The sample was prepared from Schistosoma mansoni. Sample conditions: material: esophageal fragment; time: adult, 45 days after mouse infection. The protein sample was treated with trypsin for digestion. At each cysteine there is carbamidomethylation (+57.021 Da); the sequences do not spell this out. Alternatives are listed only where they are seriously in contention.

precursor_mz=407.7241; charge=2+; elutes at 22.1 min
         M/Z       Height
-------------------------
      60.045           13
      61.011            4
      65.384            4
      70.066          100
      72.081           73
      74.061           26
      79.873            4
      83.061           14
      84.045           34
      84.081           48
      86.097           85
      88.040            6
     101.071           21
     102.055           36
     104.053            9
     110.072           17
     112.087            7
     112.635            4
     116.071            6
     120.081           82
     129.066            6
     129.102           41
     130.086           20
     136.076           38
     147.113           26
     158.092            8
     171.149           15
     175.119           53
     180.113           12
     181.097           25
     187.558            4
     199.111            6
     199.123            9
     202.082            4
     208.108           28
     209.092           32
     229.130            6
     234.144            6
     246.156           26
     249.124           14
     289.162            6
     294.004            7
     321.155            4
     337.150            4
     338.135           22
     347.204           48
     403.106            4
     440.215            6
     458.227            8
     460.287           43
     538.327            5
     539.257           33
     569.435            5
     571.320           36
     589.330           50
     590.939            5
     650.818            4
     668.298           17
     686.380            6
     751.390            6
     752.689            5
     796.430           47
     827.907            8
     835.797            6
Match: QPELTAR - secure, 99%
Monoisotopic mass: 813.4345 Da
Matched intensity: 49%
Backbone bonds with an ion: 6 of 6
Measured neutral mass: 813.434 Da
Peak identities:
| m/z | ion |
|---|---|
| 70.066 | immonium P |
| 74.061 | immonium T |
| 84.045 | immonium E-H2O |
| 86.097 | immonium L/I |
| 101.071 | a1 |
| 102.055 | immonium E |
| 112.087 | immonium R-NH3 |
| 158.092 | y1-NH3 |
| 175.119 | y1 |
| 208.108 | b2-H2O |
| 209.092 | b2-NH3 |
| 229.130 | y2-NH3 |
| 246.156 | y2 |
| 337.150 | b3-H2O |
| 338.135 | b3-NH3 |
| 347.204 | y3 |
| 460.287 | y4 |
| 571.320 | y5-H2O |
| 589.330 | y5 |
| 686.380 | y6 |